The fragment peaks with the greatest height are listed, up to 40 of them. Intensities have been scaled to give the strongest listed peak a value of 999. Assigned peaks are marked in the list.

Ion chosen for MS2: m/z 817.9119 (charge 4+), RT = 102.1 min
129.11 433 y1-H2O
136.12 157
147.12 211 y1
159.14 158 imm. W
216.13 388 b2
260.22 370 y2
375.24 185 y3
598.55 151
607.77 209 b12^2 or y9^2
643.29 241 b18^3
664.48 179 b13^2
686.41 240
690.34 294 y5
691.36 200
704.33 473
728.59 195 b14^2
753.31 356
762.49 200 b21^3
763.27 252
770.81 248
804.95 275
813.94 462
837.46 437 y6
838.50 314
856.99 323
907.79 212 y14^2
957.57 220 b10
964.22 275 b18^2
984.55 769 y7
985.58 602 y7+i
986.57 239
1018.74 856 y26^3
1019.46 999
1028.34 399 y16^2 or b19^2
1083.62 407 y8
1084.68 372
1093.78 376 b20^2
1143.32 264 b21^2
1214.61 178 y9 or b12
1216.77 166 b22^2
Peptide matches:
* SQGADKDLAAKEIQDKLDQMVFFWEDIK: 99%
Molecular formula: C146H226N36O47S; Calculated mass: 3267.6122 Da; Error: +1.9 ppm; Share of listed intensity explained: 62%; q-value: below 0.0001; Source protein: Microtubule-actin cross-linking factor 1, isoforms 6/7 (Macf1, Q69ZZ9); Observed mass: 3267.618 Da

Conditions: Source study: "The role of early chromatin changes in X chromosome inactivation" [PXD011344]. Origin (species): Mus musculus. Sample conditions: strain: TX1072 female embryonic stem cell line or derived clone; material: embryonic stem cell nuclear extract; extract: anti-FLAG immunoprecipitation, on-bead digest. Enzymatic digestion was performed using trypsin. Data were collected with HCD fragmentation on Orbitrap Fusion. MS2 resolution: low (0.5 m/z tolerance).